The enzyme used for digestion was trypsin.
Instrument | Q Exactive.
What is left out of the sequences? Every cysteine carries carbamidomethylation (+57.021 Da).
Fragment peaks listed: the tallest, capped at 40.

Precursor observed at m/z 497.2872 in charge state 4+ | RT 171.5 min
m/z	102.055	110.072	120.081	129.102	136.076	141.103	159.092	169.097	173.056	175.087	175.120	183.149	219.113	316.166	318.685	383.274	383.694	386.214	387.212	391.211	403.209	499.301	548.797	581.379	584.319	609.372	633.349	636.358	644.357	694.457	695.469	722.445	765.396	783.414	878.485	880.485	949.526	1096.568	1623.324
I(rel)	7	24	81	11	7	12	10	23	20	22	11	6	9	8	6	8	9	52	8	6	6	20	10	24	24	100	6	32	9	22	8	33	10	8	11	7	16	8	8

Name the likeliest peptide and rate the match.
* LRLPELPAFALEHLPNR	99%

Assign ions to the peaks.
y1 = 175.120, y3 = 386.214, y4 = 499.301, y5 = 636.358, y5++ = 318.685, y6 = 765.396, y7 = 878.485, y8 = 949.526, y9++ = 548.797, y10++ = 584.319, b3 = 383.274, b5 = 609.372, b6 = 722.445, a5 = 581.379, a6 = 694.457, PA-CO internal = 141.103, PA internal = 169.097, AF internal = 219.113, PAF internal = 316.166, E immonium = 102.055, H immonium = 110.072, F immonium = 120.081

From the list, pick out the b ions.
b3, b5 and b6.

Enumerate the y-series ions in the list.
y1, y3, y4, y5, y6, y7, y8, y9 and y10.

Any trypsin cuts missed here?
1 found, after R2.